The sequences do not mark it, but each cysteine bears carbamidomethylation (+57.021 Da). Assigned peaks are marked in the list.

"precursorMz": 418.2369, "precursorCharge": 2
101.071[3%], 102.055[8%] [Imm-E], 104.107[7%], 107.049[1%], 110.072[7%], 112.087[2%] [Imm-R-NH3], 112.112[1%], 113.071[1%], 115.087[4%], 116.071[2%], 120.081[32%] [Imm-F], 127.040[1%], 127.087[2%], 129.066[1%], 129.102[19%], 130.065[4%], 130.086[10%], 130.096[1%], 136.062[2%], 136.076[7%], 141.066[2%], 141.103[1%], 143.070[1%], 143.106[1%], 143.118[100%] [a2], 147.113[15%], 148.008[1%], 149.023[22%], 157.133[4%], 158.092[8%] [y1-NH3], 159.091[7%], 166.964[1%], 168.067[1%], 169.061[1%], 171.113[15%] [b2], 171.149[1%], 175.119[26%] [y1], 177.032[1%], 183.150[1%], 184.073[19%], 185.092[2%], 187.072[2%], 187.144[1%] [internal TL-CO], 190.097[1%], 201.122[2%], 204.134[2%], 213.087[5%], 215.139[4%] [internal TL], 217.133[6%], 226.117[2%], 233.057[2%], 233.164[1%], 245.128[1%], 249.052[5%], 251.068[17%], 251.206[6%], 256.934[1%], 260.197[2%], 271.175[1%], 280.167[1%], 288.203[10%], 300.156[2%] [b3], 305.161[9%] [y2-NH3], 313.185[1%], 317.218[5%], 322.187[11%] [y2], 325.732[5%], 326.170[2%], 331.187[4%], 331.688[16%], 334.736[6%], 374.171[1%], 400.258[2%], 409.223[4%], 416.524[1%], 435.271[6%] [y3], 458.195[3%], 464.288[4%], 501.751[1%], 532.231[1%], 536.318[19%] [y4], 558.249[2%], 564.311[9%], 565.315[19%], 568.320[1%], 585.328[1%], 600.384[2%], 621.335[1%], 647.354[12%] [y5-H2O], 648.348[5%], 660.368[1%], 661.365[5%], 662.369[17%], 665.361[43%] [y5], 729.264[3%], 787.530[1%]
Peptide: GIETLFR (very strong)
Modifications: none | Formula: C38H62N10O11 | Calculated mass: 834.4600 Da | Precursor error: -0.8 ppm | Matched intensity: 46% | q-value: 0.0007 | From protein: Uncharacterized protein (D9Q98_003970, A0A9D4YY41) | Residues: 323-329 | Species: Chlorella vulgaris | Order taken from the database: G1-I2

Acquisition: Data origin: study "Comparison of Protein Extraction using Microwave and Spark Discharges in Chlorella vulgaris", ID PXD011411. Source species: Chlorella vulgaris. Sample conditions: material: whole cells; treatment: spark discharge; extract: pellet; time: directly processed. Protease: trypsin. Peptides were fragmented with HCD and the spectra were recorded on Q Exactive.